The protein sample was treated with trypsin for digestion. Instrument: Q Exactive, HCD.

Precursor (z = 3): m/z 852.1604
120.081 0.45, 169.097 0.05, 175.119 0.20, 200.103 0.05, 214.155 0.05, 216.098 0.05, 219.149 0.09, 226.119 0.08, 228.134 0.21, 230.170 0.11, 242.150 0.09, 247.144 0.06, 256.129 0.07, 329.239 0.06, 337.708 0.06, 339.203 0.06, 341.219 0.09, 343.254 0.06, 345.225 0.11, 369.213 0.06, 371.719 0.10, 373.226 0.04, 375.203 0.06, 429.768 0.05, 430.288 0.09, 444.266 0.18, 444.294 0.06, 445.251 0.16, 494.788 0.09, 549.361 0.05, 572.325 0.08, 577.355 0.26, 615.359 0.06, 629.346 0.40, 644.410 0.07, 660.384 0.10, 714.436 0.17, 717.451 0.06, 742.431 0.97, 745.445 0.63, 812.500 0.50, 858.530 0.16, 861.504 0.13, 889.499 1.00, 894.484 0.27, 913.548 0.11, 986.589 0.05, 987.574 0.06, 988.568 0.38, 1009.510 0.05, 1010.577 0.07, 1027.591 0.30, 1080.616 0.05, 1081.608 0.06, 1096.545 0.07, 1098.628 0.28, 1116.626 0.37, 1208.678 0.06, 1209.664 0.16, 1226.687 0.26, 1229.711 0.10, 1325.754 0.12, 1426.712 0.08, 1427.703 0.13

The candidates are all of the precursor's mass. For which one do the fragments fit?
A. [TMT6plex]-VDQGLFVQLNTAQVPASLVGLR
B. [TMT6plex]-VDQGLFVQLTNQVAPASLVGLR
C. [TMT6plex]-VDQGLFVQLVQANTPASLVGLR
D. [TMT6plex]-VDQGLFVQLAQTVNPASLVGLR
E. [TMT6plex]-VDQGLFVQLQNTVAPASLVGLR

Option C, [TMT6plex]-VDQGLFVQLVQANTPASLVGLR. Tally of matched b and y ions: 15 for A, 15 for B, 19 for C, 15 for D and 15 for E.

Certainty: 99%
Peak assignments: 120.081 [Imm-F], 169.097 [internal PA], 175.119 [y1], 200.103 [internal QA], 214.155 [internal QL-28], 216.098 [internal NT], 219.149 [internal FV-28], 228.134 [internal VQ], 230.170 [tag ion], 242.150 [internal QL], 247.144 [internal FV], 256.129 [internal PAS], 329.239 [b1], 341.219 [internal VQL], 345.225 [y3], 369.213 [internal PASL], 375.203 [internal FVQ], 444.266 [b2], 444.294 [y4], 572.325 [b3], 629.346 [b4], 644.410 [y6], 714.436 [a5], 742.431 [b5], 812.500 [y8], 861.504 [a6], 889.499 [b6], 913.548 [y9], 988.568 [b7], 1027.591 [y10], 1080.616 [y11-18], 1081.608 [y11-17], 1098.628 [y11], 1116.626 [b8], 1208.678 [y12-18], 1209.664 [y12-17], 1226.687 [y12], 1229.711 [b9], 1325.754 [y13]